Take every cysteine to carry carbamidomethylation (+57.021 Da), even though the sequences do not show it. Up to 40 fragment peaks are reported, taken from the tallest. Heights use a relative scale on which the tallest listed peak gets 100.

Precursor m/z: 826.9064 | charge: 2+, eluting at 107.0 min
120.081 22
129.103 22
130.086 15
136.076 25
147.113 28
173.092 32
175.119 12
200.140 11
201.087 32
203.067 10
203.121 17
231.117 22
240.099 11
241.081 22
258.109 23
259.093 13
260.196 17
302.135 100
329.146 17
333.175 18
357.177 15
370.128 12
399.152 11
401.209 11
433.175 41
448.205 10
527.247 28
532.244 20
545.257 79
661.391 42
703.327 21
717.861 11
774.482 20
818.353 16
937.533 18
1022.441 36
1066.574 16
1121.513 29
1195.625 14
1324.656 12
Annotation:
y1-18: 129.103
y1-17: 130.086
immonium Y: 136.076
y1: 147.113
a2: 173.092
b2: 201.087
y2: 260.196
b3: 329.146
y6: 661.391
y12-18^2: 717.861
y7: 774.482
y8: 937.533
y9: 1066.574
y10: 1195.625
y11: 1324.656
Peptide: AEQEEEYISNSLLK - 99%
PTMs: none; Calculated monoisotopic mass: 1651.7941 Da; Matched intensity: 34%; Bonds covered: 9 of 13; Species: Caenorhabditis elegans; Stretches of unproven order: A1-E2, S9-L12

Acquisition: The study's record names Caenorhabditis elegans and Homo sapiens. Protease for the digest: trypsin. Precursors were fragmented using HCD; instrument: Q Exactive HF.